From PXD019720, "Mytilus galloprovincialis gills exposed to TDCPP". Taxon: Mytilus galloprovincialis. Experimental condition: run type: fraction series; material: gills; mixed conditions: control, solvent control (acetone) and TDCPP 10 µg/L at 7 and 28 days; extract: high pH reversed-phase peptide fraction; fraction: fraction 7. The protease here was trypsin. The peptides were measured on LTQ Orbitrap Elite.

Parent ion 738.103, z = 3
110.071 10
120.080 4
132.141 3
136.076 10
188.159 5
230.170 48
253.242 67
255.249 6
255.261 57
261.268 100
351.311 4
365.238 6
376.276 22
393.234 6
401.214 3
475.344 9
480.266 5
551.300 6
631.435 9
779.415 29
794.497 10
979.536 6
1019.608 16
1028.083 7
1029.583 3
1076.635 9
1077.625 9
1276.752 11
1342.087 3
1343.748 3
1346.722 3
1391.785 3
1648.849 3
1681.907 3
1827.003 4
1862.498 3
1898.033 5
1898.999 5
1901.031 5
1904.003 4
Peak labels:
Y immonium: 136.076
cleaved tag: 230.170
a1: 365.238
y1: 376.276
b1: 393.234
y2: 475.344
b2: 480.266
b3: 551.300
y4: 631.435
b5: 779.415
y5: 794.497
y8: 1019.608
y9: 1076.635
Suggested sequence: (+229.16)-YSALDK(+229.16)GPGAYGVVK(+229.16), very high, 99%
Modifications: a TMT 6/10/11-plex tag on the N-terminus, a TMT 6/10/11-plex tag on K6 and a TMT 6/10/11-plex tag on K15; Monoisotopic mass: 2211.2872 Da; Matched intensity: 35%; Backbone bonds with an ion: 10 of 14; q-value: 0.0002; Precursor neutral mass: 2211.287 Da